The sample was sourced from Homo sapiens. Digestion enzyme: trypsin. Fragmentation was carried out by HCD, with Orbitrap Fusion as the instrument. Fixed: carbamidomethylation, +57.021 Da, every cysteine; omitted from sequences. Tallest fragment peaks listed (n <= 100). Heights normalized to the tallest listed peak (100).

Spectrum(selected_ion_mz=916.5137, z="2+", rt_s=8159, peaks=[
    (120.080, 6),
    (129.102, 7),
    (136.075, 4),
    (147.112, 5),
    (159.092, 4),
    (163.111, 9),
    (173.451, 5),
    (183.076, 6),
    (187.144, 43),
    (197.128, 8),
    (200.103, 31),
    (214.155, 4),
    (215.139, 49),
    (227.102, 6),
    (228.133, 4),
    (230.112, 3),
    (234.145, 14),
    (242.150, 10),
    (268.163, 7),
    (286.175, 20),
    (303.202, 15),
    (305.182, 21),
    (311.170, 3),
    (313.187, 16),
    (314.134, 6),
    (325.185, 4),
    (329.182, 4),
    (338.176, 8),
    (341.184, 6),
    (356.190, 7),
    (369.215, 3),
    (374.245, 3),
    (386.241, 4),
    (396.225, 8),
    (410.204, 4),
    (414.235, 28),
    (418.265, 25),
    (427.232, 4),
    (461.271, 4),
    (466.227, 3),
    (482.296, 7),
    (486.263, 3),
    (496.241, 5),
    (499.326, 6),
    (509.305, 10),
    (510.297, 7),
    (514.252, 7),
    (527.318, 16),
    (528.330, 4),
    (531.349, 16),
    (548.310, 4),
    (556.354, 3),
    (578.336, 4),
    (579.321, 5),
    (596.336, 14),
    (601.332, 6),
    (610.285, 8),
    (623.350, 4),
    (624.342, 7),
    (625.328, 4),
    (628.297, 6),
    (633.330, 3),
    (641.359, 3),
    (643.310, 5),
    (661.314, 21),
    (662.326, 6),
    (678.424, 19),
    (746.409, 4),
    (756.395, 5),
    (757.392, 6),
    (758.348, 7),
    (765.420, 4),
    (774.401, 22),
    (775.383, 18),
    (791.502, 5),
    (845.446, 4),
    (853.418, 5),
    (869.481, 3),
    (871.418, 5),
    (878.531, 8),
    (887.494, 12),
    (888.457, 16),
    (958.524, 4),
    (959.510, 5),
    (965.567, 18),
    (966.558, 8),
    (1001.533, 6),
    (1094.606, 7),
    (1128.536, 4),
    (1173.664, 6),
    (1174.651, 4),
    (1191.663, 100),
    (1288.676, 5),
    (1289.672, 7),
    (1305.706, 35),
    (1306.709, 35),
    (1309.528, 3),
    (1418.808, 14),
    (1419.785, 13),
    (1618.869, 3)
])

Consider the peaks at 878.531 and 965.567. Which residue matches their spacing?
Observed difference: 87.036. Matching residue: serine (S). Residue mass: 87.032.

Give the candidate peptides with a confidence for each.
TLAQLNPESSLFIIASK
Confidence: 99%
Could also be: none

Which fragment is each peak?
147.112 [y1]; 234.145 [y2]; 305.182 [y3]; 418.265 [y4]; 531.349 [y5]; 678.424 [y6]; 791.502 [y7]; 878.531 [y8]; 965.567 [y9]; 1094.606 [y10]; 1191.663 [y11]; 596.336 [y11++]; 1305.706 [y12]; 215.139 [b2]; 286.175 [b3]; 414.235 [b4]; 527.318 [b5]; 641.359 [b6]; 129.102 [y1-H2O]; 1173.664 [y11-H2O]; 1288.676 [y12-NH3]; 765.420 [y14-NH3++]; 197.128 [b2-H2O]; 268.163 [b3-H2O]; 396.225 [b4-H2O]; 509.305 [b5-H2O]; 510.297 [b5-NH3]; 623.350 [b6-H2O]; 624.342 [b6-NH3]; 187.144 [a2]; 386.241 [a4]; 499.326 [a5]; 200.103 [int AQ]; 214.155 [int QL-CO]; 227.102 [int PE]; 228.133 [int LN]; 242.150 [int QL]; 313.187 [int LAQ]; 314.134 [int PES]; 325.185 [int LNP]; 356.190 [int QLN]; 374.245 [int LFI]; 427.232 [int AQLN]; 514.252 [int PESSL]; 661.314 [int PESSLF]; 120.080 [immonium F]; 1289.672 [y12-NH3 13C]; 1306.709 [y12 13C]

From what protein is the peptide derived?
Glucose-6-phosphate isomerase (GPI, P06744), residues 195 to 211.